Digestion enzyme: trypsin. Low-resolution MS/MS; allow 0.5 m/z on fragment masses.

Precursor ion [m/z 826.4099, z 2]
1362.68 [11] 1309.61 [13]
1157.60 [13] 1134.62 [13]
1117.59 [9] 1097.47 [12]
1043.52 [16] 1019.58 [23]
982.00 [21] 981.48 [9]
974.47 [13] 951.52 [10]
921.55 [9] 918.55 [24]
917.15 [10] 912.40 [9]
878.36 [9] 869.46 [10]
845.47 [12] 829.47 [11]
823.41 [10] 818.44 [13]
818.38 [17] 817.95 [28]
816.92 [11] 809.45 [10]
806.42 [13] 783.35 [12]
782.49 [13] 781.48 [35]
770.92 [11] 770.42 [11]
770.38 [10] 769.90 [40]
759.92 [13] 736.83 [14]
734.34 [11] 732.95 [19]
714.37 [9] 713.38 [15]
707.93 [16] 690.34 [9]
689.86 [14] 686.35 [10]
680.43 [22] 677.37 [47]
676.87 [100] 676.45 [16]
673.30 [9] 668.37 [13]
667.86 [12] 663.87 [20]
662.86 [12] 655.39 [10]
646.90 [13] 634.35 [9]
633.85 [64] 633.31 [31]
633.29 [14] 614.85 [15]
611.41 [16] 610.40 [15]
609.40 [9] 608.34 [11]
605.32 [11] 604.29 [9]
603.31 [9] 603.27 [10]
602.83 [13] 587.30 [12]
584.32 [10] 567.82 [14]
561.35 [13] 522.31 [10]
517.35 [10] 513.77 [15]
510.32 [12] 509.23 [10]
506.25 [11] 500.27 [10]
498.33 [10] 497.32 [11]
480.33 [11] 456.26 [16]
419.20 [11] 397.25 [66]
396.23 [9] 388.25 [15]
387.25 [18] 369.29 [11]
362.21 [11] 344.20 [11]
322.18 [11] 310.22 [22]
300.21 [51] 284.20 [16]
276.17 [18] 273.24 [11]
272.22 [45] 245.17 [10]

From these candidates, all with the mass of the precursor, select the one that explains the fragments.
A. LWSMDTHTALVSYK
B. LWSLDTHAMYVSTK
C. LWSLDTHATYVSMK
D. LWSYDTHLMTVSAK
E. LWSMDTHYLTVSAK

A = LWSMDTHTALVSYK. Number of matched b and y ions: 19 for A, 8 for B, 7 for C, 6 for D and 14 for E.

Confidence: high
Ion assignments: 310.22: y2, 397.25: y3, 609.40: y5, 680.43: y6, 781.48: y7, 918.55: y8, 1019.58: y9, 510.32: y9²⁺, 1134.62: y10, 567.82: y10²⁺, 676.87: y12²⁺, 769.90: y13²⁺, 300.21: b2, 387.25: b3, 633.31: b5, 734.34: b6, 1043.52: b9, 1117.59: y10-NH3, 369.29: b3-H2O, 500.27: b4-H2O, 272.22: a2, 605.32: a5, 782.49: y7+i